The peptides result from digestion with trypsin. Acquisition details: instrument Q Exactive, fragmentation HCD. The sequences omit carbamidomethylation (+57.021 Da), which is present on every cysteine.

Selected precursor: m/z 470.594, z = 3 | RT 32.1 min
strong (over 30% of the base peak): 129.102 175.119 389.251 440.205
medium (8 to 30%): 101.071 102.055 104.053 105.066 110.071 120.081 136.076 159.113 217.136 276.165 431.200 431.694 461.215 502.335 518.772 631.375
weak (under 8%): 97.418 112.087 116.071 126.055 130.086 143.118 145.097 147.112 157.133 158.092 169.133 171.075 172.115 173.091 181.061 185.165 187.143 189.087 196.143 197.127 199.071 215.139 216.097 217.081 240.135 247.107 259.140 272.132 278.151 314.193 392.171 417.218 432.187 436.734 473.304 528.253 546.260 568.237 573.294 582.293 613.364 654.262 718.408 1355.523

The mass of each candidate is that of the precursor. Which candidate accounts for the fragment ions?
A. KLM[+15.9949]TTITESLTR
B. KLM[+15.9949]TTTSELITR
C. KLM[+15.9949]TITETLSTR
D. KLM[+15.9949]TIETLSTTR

It's B: KLM[+15.9949]TTTSELITR. Matching the b and y ions to the spectrum gives 3 for A, 6 for B, 3 for C and 3 for D.

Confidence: 99%
Assigned peaks:
m/z 175.119: y1
m/z 389.251: y3
m/z 502.335: y4
m/z 102.055: imm. E
m/z 276.165: y2
m/z 104.053: imm. M
m/z 631.375: y5
m/z 718.408: y6
m/z 259.140: y2-NH3
m/z 613.364: y5-H2O
m/z 112.087: imm. R-NH3
m/z 158.092: y1-NH3